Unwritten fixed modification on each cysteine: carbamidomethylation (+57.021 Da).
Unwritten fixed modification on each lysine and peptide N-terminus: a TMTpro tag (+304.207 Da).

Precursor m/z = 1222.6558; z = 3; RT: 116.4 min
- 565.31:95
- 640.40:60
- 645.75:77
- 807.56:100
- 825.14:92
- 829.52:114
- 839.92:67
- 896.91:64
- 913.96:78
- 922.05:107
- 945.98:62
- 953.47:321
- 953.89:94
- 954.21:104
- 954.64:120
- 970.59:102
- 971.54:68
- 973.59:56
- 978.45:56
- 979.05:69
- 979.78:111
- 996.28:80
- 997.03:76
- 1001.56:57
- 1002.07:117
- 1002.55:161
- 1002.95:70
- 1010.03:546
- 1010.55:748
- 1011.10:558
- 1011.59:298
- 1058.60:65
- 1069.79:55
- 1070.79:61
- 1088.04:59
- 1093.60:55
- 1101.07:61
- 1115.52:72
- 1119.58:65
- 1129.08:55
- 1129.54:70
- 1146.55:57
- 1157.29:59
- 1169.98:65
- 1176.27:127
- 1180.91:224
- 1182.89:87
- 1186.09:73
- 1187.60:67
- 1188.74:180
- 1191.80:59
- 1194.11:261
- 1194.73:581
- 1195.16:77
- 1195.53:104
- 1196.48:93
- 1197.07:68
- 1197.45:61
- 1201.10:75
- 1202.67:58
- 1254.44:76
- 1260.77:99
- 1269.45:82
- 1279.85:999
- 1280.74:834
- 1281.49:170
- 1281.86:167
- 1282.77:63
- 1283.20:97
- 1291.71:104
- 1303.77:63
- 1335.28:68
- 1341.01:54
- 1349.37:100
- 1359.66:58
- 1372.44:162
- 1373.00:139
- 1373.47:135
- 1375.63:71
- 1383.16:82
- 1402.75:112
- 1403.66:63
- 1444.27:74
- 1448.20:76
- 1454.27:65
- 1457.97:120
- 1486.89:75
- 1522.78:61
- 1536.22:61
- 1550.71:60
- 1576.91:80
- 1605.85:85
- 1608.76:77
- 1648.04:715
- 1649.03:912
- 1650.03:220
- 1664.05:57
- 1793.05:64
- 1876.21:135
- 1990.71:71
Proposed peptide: HLEGM(+15.99)SDQAIM(+15.99)ELNLPTGIPIVYELNK
Posterior probability: 0.98
Formula: C150[13C]14H267N35[15N]4O50S2; Calculated monoisotopic mass: 3664.9342 Da; Precursor error: +3.1 ppm; Explained intensity: 38%; Bond coverage: 11 of 26; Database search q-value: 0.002; Residues whose order the peaks leave open: H1-I10, M11-E12, L13-N14, T17-I19, E24-L25, N26-K27
Ion assignments: 565.31 (y2), 640.40 (y8 2+), 807.56 (y4), 839.92 (b12 2+), 953.47 (b14 2+), 970.59 (y5), 971.54 (y5 isotope), 1010.03 (b15 2+), 1058.60 (b16 2+), 1069.79 (y6), 1182.89 (y7), 1194.11 (b19 2+), 1279.85 (y8), 1280.74 (y8 isotope), 1402.75 (b10), 1403.66 (b10 isotope), 1648.04 (y12), 1649.03 (y12 isotope)

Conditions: Organism(s): Macaca mulatta. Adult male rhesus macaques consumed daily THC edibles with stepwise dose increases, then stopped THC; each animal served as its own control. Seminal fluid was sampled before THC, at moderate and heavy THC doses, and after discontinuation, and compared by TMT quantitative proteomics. Sample conditions: run type: fraction series; material: seminal fluid; mixed conditions: pre-THC, moderate THC, heavy THC and post-discontinuation samples plus pooled reference. Proteins were cut into peptides with trypsin. Analysis was carried out on Orbitrap Fusion. The fragment scans are low resolution (about ±0.5 m/z).